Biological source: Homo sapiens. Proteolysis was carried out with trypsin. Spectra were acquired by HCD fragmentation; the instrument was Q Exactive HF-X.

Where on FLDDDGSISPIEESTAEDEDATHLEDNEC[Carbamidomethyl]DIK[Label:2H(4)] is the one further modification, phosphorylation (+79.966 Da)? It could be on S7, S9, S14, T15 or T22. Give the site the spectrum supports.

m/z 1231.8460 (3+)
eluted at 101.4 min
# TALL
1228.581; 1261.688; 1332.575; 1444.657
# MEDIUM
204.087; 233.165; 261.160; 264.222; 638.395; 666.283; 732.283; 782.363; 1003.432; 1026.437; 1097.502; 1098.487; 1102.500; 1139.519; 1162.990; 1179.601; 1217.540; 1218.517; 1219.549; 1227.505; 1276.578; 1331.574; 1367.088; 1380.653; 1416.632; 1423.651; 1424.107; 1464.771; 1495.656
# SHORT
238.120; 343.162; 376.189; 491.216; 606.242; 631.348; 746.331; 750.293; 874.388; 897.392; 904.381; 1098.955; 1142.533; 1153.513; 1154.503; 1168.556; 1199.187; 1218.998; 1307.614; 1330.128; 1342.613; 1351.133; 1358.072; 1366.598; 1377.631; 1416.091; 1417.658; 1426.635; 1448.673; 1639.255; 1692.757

Modification site S9, peptide FLDDDGSIS[Phospho]PIEESTAEDEDATHLEDNEC[Carbamidomethyl]DIK[Label:2H(4)]. S9, not S7, is consistent with b7 at 750.293 and y24++ at 1416.091. Take y20++ at 1162.990, y21++ at 1227.505 and y23++ at 1332.575: this evidence fits S9 and not S14. Ion(s) y20++ at 1162.990, y21++ at 1227.505 and y23++ at 1332.575: match for S9, no match for T15.

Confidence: very high, 99%
Peak assignments: 233.165 a2; 261.160 b2; 264.222 y2; 376.189 b3; 491.216 b4; 606.242 b5; 732.283 b7-H2O; 750.293 b7; 782.363 y6; 897.392 y7; 904.381 y15++; 1026.437 y8; 1139.519 y9; 1142.533 b11-H3PO4; 1162.990 y20++; 1199.187 prec-H3PO4+++; 1218.517 y21-H2O++; 1218.998 y21-NH3++; 1227.505 y21++; 1276.578 y10; 1332.575 y23++; 1367.088 y24-H3PO4++; 1377.631 y11; 1416.091 y24++; 1448.673 y12; 1495.656 y27-H3PO4++; 1692.757 y14